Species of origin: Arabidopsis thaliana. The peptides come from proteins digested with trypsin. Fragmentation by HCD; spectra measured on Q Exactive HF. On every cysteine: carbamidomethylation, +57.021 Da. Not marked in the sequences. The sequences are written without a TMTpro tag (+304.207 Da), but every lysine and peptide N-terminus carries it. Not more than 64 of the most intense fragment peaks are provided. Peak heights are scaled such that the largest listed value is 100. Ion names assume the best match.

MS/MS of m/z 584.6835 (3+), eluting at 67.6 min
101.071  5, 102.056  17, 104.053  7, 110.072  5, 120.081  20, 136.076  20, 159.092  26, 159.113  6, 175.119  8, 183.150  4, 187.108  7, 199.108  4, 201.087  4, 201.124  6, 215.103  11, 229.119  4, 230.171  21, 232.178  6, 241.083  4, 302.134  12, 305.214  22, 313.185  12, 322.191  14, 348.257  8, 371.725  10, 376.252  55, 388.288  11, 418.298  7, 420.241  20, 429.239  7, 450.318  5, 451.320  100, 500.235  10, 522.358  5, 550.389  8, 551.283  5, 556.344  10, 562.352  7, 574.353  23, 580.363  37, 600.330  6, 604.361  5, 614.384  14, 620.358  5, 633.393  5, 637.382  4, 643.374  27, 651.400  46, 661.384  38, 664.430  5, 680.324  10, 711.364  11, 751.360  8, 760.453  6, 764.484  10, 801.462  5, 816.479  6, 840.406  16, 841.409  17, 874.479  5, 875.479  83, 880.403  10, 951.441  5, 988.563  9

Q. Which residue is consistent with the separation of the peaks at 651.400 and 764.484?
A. The residue mass of leucine or isoleucine (L/I) is 113.084, which matches the gap of 113.084.

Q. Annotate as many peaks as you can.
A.
- 102.056: immonium E
- 159.113: internal SV-CO
- 187.108: internal SV
- 199.108: internal PT
- 201.087: internal AE
- 201.124: internal DL-CO
- 215.103: internal VD
- 229.119: internal DL
- 302.134: internal SVD
- 305.214: intact tag
- 348.257: a1
- 376.252: b1
- 451.320: y1
- 500.235: internal PTSVD
- 556.344: b3-H2O
- 562.352: y2-H2O
- 574.353: b3
- 580.363: y2
- 633.393: y3-H2O
- 643.374: b4-H2O
- 651.400: y3
- 661.384: b4
- 760.453: b5
- 764.484: y4
- 875.479: b6
- 988.563: b7

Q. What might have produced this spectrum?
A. APTSVDLLAEK
Posterior probability: 0.99

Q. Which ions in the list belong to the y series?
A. y1, y2, y3 and y4.

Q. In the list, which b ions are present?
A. b1, b3, b4, b5, b6 and b7.

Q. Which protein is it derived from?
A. NF-X1-type zinc finger protein NFXL1 (NFXL1, Q9SY59), residues 257 to 267; the same sequence is also encoded elsewhere (other genes: 1).

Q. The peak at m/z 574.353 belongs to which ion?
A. m/z 574.353 represents b3, namely the first 3 residues (APT), charge 1+.